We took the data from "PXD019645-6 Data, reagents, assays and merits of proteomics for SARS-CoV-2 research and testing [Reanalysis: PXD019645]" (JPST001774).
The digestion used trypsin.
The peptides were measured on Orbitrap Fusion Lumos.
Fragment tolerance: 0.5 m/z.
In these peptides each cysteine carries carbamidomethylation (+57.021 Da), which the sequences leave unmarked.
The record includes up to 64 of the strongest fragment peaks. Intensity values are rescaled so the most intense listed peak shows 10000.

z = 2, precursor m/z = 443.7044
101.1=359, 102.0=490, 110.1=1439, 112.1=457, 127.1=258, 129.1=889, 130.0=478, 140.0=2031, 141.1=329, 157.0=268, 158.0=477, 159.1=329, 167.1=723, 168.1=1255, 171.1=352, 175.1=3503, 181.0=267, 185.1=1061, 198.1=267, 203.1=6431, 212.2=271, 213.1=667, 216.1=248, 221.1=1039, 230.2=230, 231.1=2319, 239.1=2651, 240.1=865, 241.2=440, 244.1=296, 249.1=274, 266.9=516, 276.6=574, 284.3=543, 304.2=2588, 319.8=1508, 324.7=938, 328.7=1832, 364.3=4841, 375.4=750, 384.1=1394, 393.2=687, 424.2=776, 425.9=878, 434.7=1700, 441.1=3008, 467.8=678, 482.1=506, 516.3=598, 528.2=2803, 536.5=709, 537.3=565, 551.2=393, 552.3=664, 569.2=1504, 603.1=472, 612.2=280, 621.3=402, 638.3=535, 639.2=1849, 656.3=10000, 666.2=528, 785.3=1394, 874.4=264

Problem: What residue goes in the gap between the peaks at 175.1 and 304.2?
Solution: That is a gap of 129.1, so it matches glutamate (E) (residue mass 129.0).

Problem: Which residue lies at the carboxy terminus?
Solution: That is arginine (R).

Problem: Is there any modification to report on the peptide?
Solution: No, there is none to report.

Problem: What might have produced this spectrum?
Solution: TESQHER (0.99)

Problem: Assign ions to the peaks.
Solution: 110.1 immonium H | 157.0 y1-H2O | 158.0 y1-NH3 | 175.1 y1 | 203.1 a2 | 213.1 b2-H2O | 231.1 b2 | 304.2 y2 | 319.8 y5-H2O^2+ | 328.7 y5^2+ | 393.2 y6^2+ | 424.2 y3-NH3 | 434.7 p-H2O^2+ | 441.1 y3 | 551.2 y4-H2O | 552.3 y4-NH3 | 569.2 y4 | 638.3 y5-H2O | 639.2 y5-NH3 | 656.3 y5 | 785.3 y6

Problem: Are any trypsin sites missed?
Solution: Missed sites: 0.

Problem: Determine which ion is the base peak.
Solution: Identity of m/z 656.3: y5 - the last 5 residues (SQHER), charge 1+.